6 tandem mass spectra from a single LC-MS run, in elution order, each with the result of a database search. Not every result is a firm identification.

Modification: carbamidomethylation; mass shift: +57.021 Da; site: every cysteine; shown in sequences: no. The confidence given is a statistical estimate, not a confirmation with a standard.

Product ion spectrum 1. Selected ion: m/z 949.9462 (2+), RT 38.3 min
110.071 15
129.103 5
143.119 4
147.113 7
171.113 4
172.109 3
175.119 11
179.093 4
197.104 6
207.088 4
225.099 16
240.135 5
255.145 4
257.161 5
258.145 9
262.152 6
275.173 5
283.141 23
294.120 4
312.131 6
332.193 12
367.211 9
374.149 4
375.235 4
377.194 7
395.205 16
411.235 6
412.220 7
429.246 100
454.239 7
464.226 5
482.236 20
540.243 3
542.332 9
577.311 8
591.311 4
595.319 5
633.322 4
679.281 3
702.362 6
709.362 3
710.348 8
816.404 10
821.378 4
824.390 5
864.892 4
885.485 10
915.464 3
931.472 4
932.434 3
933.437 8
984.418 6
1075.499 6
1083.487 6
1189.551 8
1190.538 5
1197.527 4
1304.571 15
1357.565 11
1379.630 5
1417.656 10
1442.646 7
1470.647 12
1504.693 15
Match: AVSHSLN[Deamidated]NCVNCLPGQK (possible, 60%); AVSHSLNN[Deamidated]CVNCLPGQK (unlikely, 35%)
Measured neutral mass: 1897.878 Da
Identified fragments under the best match:
147.11  y1
275.17  y2
332.19  y3
429.25  y4
542.33  y5
702.36  y6
816.40  y7
915.46  y8
1075.50  y9
1189.55  y10
1304.57  y11
1417.66  y12
1504.69  y13
821.38  y14++
864.89  y15++
171.11  b2
258.15  b3
395.21  b4
482.24  b5
595.32  b6
710.35  b7
824.39  b8
984.42  b9
1083.49  b10
1197.53  b11
1357.57  b12
679.28  b12++
1470.65  b13
129.10  y1-H2O
257.16  y2-H2O
411.24  y4-H2O
412.22  y4-NH3
240.14  b3-H2O
377.19  b4-H2O
464.23  b5-H2O
577.31  b6-H2O
143.12  a2
367.21  a4
454.24  a5
1442.65  a13
197.10  int(SH-CO)
207.09  int(SH-H2O)
225.10  int(SH)
283.14  int(PGQ)
294.12  int(SHS-H2O)
312.13  int(SHS)
374.15  int(NCV)
110.07  imm(H)

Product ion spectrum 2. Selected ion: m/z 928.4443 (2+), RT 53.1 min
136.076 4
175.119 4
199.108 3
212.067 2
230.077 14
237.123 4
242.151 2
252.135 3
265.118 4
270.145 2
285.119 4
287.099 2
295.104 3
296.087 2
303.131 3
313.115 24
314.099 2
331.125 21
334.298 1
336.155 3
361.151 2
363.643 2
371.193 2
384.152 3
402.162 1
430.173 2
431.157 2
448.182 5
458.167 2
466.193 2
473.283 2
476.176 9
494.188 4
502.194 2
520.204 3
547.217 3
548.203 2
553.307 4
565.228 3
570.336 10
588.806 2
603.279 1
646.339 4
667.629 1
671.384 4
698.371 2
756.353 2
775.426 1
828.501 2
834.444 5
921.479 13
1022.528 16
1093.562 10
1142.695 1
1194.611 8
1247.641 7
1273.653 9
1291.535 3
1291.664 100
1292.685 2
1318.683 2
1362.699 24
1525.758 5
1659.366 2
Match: NN[Deamidated]TYAPTATSYTPNLAR (possible, 60%); N[Deamidated]NTYAPTATSYTPNLAR (possible, 40%)
Measured neutral mass: 1854.874 Da
Identified fragments under the best match:
175.12  y1
473.28  y4
570.34  y5
671.38  y6
834.44  y7
921.48  y8
1022.53  y9
1093.56  y10
1194.61  y11
1291.66  y12
646.34  y12++
1362.70  y13
1525.76  y14
230.08  b2
331.13  b3
494.19  b4
565.23  b5
553.31  y5-NH3
588.81  y11-H2O++
1273.65  y12-H2O
212.07  b2-H2O
313.12  b3-H2O
314.10  b3-NH3
476.18  b4-H2O
547.22  b5-H2O
548.20  b5-NH3
303.13  a3
466.19  a4
199.11  int(PT)
237.12  int(TY-CO)
252.14  int(APT-H2O)
265.12  int(TY)
270.15  int(APT)
336.16  int(TYA)
371.19  int(PTAT)
136.08  imm(Y)

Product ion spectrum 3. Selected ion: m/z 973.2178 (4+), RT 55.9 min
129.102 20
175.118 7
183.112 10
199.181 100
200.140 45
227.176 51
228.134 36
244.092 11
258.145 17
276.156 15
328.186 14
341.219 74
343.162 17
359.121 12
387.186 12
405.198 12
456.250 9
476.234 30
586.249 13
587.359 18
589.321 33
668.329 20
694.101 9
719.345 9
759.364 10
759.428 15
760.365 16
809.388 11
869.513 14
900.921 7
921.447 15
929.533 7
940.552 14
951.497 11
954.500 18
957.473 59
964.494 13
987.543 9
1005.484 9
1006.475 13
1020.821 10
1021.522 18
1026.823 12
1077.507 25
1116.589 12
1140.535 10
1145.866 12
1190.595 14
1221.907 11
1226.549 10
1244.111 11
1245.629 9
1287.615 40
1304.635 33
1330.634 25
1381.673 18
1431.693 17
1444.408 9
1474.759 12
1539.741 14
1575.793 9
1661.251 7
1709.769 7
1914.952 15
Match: IINLDNESQTTSSSNNEKPGEQEKEEDIAVLAEEK with an M+1 precursor (likely, 80%)
Measured neutral mass: 3888.842 Da (M+1 peak)
Identified fragments:
276.16  y2
405.20  y3
476.23  y4
589.32  y5
759.43  y7
987.54  y9
1116.59  y10
1245.63  y11
957.47  y17++
1021.52  y18++
1330.63  y24++
1431.69  y26++
1145.87  y31+++
227.18  b2
341.22  b3
129.10  y1-H2O
258.15  y2-H2O
387.19  y3-H2O
1709.77  y31-NH3++
199.18  a2
200.14  int(IN-CO)
228.13  int(IN)
244.09  int(NE)
343.16  int(NLD)
359.12  int(DNE)
456.25  int(INLD)

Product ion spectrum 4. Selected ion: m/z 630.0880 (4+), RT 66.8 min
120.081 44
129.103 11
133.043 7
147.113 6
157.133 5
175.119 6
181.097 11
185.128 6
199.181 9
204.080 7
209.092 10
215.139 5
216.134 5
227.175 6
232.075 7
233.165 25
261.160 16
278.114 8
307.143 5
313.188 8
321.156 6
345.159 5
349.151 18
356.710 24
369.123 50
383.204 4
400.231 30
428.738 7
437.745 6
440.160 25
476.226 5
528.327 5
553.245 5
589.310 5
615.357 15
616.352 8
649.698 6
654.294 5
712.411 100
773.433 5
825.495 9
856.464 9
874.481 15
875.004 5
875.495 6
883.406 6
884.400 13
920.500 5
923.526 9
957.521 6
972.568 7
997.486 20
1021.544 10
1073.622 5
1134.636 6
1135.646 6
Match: EPCALTPGPSHLALTFLPSKPGAR (probable, 90%)
Modified residues: only the fixed ones
Measured neutral mass: 2516.323 Da
Identified fragments:
175.12  y1
400.23  y4
528.33  y5
615.36  y6
712.41  y7
356.71  y7++
825.50  y8
972.57  y9
1073.62  y10
875.00  y17++
923.53  y18++
649.70  y19+++
383.20  y4-NH3
209.09  b2-H2O
369.12  b3-H2O
440.16  b4-H2O
553.25  b5-H2O
654.29  b6-H2O
157.13  int(AL-CO)
185.13  int(AL)
204.08  int(CA-CO)
215.14  int(LT)
216.13  int(SK)
232.08  int(CA)
233.17  int(FL-CO)
261.16  int(FL)
313.19  int(PSK)
345.16  int(CAL)
476.23  int(PGPSH)
589.31  int(PGPSHL)
120.08  imm(F)
133.04  imm(C(cam))

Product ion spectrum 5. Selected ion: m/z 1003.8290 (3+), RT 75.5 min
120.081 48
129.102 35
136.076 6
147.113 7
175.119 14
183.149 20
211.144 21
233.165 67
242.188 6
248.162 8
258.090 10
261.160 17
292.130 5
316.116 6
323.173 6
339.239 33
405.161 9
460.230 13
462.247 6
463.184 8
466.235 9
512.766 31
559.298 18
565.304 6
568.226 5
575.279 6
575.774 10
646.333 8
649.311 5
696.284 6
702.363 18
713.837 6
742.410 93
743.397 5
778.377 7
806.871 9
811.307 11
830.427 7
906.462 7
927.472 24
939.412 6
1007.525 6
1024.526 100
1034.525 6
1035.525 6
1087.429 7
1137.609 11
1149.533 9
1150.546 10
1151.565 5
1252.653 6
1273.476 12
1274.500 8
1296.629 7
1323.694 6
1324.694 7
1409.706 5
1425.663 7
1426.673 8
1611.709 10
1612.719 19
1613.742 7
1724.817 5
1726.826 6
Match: FIPLKPCFYQDFEADIPPQHVSMTK with an M+1 precursor (probable, 90%)
Modified residues: only the fixed ones
Measured neutral mass: 3008.465 Da (M+1 peak)
Identified fragments:
147.11  y1
248.16  y2
466.24  y4
565.30  y5
702.36  y6
830.43  y7
927.47  y8
1024.53  y9
512.77  y9++
1137.61  y10
1252.65  y11
1323.69  y12
261.16  b2
1409.71  b11
129.10  y1-H2O
233.17  a2
183.15  int(IP-CO)
211.14  int(IP)
242.19  int(LK)
258.09  int(PC)
292.13  int(YQ)
316.12  int(EAD)
323.17  int(PPQ)
339.24  int(PLK)
405.16  int(PCF)
460.23  int(PPQH)
462.25  int(PQHV)
463.18  int(DFEA)
559.30  int(PPQHV)
568.23  int(PCFY)
646.33  int(PPQHVS)
696.28  int(PCFYQ)
743.40  int(PLKPCF)
811.31  int(PCFYQD)
120.08  imm(F)
136.08  imm(Y)
1324.69  y12 iso1

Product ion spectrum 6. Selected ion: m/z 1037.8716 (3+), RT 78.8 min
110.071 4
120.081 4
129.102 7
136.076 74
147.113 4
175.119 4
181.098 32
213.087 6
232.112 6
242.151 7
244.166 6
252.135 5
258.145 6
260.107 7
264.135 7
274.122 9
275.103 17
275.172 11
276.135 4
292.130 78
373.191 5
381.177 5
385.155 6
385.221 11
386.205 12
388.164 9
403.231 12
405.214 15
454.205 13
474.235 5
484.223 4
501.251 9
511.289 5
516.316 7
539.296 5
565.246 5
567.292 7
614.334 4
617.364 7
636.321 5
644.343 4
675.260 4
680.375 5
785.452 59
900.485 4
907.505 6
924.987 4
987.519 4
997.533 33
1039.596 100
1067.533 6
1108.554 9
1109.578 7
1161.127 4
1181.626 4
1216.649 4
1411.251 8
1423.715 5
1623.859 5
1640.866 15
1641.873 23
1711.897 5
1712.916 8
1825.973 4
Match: YQLCVQLLSSAHAPLGTFQPDPATIQQK (confident, 99%)
Modified residues: only the fixed ones
Measured neutral mass: 3110.593 Da
Identified fragments:
147.11  y1
275.17  y2
403.23  y3
516.32  y4
617.36  y5
785.45  y7
900.49  y8
997.53  y9
1640.87  y15
1711.90  y16
924.99  y17++
292.13  b2
405.21  b3
565.25  b4
129.10  y1-H2O
258.15  y2-NH3
385.22  y3-H2O
386.21  y3-NH3
274.12  b2-H2O
275.10  b2-NH3
264.14  a2
213.09  int(PD)
232.11  int(CV-CO)
242.15  int(QL)
260.11  int(CV)
276.14  int(FQ)
373.19  int(LCV)
381.18  int(PDPA)
388.16  int(CVQ)
474.24  int(TFQP)
501.25  int(QLCV)
511.29  int(PATIQ)
644.34  int(PLGTFQ)
110.07  imm(H)
120.08  imm(F)
136.08  imm(Y)
1641.87  y15 iso1

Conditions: This one is from Homo sapiens. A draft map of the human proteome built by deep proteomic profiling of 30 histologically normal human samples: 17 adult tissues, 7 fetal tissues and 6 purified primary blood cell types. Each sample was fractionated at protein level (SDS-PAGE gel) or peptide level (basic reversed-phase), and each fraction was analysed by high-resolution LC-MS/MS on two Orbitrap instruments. Protease used: trypsin. The data were collected using HCD fragmentation.